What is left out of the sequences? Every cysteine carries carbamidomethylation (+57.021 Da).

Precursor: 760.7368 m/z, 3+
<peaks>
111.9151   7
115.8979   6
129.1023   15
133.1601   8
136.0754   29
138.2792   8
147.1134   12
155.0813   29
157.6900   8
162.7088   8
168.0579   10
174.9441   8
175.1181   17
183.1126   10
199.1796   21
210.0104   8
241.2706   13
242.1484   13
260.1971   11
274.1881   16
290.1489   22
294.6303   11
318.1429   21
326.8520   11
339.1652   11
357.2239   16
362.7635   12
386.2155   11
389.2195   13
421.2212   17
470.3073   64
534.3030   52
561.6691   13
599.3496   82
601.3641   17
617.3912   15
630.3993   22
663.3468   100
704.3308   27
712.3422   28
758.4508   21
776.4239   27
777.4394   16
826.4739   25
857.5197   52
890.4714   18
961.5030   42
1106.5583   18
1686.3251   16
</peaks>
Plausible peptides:
* KQFLLQVPGYSENLELM(+15.99)VR (0.99)
Theoretical neutral mass: 2279.1984 Da; Precursor mass error: -4.3 ppm; Matched intensity: 65%; Backbone bonds with an ion: 11 of 18; From protein: BTB/POZ domain-containing protein KCTD14 (KCTD14, Q9BQ13); Position in protein: 136-154; Organism: Homo sapiens; Residues the ladder does not order: K1-L5, P8-Y10, S11-E12
Explained peaks: y1 (175.1181) | y2 (274.1881) | y3 (421.2212) | y4 (534.3030) | y5 (663.3468) | y6 (776.4239) | y7 (890.4714) | y9 (1106.5583) | y12^2+ (712.3422) | b5 (630.3993) | b6 (758.4508) | b7 (857.5197) | y3-CH4SO (357.2239) | y4-CH4SO (470.3073) | y5-CH4SO (599.3496) | y7-CH4SO (826.4739) | b3-H2O (386.2155) | int(PG) (155.0813) | int(LQ) (242.1484) | int(PGY) (318.1429) | int(QFL) (389.2195) | Imm-Y (136.0754)

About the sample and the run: organism=Homo sapiens. Digestion protease: trypsin. How were the ions fragmented? By HCD.